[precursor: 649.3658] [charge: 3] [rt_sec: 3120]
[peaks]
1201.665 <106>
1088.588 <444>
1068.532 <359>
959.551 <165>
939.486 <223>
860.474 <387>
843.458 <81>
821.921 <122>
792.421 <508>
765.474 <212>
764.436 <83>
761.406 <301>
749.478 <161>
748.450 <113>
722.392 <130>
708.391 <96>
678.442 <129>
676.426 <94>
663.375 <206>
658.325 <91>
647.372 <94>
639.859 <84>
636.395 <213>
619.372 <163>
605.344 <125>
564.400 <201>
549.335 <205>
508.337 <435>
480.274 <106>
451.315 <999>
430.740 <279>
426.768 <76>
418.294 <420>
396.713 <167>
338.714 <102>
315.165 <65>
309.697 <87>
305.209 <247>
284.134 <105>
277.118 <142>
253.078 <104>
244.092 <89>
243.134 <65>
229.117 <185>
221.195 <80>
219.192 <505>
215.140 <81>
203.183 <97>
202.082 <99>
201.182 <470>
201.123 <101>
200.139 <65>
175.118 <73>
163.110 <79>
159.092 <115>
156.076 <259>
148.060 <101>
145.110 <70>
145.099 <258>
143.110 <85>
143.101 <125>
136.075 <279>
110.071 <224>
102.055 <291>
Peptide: [+304.2054]-LMNEFEISNLK[+304.2054] (secure, 99%)
PTMs: an iTRAQ 8-plex tag on the N-terminus and an iTRAQ 8-plex tag on K11; Theoretical neutral mass: 1945.0804 Da; Share of listed intensity explained: 34%; Bonds covered: 10 of 10; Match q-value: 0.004; From protein: Phosphoinositide phospholipase C (C7M84_007554, A0A423UAL3); Location: 333-343; Species: Penaeus vannamei; Observed mass: 1945.076 Da; Order not shown by the fragments: none
Assigned peaks: 102.055 (imm E), 305.209 (whole tag), 315.165 (int(ISN)), 418.294 (b1), 451.315 (y1), 549.335 (b2), 564.400 (y2), 663.375 (b3), 678.442 (y3), 748.450 (y4-17), 765.474 (y4), 792.421 (b4), 939.486 (b5), 1068.532 (b6)

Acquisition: Sample from Penaeus vannamei. Recorded for this sample: material: hepatopancreas; treatment: white spot syndrome virus infection; time: 12 h post infection. Protease: trypsin. Spectrometer: Q Exactive HF.